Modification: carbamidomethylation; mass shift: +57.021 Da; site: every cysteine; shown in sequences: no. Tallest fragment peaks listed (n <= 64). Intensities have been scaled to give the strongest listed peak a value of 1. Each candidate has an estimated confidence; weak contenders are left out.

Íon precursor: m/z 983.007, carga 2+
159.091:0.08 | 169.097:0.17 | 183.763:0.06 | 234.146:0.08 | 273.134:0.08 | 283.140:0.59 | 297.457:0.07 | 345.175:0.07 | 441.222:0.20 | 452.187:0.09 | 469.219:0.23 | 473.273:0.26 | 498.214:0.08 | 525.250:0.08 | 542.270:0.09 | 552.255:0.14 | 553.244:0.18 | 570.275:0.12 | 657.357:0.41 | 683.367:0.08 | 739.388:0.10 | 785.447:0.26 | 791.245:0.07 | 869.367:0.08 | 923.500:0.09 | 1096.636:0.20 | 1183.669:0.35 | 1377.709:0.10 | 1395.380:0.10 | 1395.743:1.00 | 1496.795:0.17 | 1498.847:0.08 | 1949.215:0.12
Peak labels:
159.091	imm W
169.097	b2
234.146	y2
283.140	b3
441.222	a4
452.187	b4-NH3
469.219	b4
473.273	y5
542.270	a5
552.255	b5-H2O
553.244	b5-NH3
570.275	b5
657.357	y7
785.447	y8
869.367	b8
1096.636	y11
1183.669	y12
1395.743	y14
1496.795	y15
Top hit: PANWTPDSPTIKPSPAASK (confidence 99%)
Modified residues: none
Calculated monoisotopic mass: 1964.0003 Da
Bond coverage: 10 of 18
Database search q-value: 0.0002
Source protein: Thioredoxin-dependent peroxide reductase, mitochondrial (PRDX3, P30048)
Position in protein: 230-248
Species: Homo sapiens
Order not shown by the fragments: P1-A2, P6-D7, P9-I11, P13-S14, P15-A17, S18-K19

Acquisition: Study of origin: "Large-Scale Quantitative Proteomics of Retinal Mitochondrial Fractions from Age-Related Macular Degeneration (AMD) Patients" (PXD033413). Derived from Homo sapiens. Sample details: material: retinal pigment epithelium, organelle-enriched fraction; clinical group: early AMD (Minnesota Grading System stage 2). The peptides result from digestion with trypsin. Instrument of acquisition: Orbitrap Fusion Lumos.